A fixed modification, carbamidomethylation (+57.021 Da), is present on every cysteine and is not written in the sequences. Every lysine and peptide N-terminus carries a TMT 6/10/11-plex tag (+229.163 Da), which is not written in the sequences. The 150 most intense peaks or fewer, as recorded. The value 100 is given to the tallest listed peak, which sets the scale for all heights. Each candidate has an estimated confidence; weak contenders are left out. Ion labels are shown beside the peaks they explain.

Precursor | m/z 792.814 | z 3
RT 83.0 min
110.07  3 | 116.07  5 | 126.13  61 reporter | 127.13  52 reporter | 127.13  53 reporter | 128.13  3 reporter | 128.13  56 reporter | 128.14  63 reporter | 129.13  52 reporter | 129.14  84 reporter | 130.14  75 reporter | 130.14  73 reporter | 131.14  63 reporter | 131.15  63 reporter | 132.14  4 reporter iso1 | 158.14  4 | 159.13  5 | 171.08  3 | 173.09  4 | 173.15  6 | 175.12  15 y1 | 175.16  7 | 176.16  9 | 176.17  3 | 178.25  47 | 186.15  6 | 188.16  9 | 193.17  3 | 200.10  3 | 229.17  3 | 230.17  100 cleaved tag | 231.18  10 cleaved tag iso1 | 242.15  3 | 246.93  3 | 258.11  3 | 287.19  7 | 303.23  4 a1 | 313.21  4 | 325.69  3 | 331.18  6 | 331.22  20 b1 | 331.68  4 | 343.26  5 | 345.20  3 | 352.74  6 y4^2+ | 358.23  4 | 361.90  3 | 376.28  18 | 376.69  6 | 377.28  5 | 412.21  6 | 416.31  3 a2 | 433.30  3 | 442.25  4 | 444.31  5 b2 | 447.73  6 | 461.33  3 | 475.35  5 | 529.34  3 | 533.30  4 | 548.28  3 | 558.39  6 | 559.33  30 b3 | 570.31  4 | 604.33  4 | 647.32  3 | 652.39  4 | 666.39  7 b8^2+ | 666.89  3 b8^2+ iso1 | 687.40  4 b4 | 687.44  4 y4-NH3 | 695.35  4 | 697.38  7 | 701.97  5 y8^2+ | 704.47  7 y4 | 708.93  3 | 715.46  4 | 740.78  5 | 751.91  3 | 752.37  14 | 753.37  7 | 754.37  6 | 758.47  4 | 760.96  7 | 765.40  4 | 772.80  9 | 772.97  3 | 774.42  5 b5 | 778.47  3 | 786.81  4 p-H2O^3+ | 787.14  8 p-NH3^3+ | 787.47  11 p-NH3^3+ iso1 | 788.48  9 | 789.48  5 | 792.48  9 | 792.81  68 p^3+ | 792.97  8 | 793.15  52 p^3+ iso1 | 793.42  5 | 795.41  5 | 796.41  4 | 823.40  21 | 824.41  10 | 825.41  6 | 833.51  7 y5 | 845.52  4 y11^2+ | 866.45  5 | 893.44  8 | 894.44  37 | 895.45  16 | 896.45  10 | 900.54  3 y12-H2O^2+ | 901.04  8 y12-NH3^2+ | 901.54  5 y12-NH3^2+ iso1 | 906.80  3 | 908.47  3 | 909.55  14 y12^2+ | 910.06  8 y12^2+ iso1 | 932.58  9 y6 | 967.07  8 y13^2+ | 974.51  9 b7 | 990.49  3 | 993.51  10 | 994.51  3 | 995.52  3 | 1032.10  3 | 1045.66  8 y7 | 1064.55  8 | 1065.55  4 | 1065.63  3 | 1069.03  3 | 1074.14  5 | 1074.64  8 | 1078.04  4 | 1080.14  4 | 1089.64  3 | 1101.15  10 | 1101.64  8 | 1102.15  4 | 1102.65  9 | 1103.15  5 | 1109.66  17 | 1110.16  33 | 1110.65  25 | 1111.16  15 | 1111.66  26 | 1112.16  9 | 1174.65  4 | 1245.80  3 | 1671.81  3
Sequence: TLDQSAEKIVETAKR - secure, 99%
Mods: only the fixed ones | Intensity explained: 61% | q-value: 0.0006 | Precursor neutral mass: 2375.420 Da | Stretches of unproven order: A6-E7, T12-K14

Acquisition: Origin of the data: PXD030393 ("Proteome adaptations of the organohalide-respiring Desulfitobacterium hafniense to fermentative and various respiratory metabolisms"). The sample was sourced from Desulfitobacterium hafniense DCB-2. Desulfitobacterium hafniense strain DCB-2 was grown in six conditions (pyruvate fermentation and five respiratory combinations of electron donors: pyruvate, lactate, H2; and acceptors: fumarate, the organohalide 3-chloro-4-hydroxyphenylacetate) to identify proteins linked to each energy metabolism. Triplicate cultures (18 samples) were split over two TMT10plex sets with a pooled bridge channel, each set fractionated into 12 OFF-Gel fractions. The protease used was trypsin. Instrument = Orbitrap Fusion Lumos; fragmentation = HCD.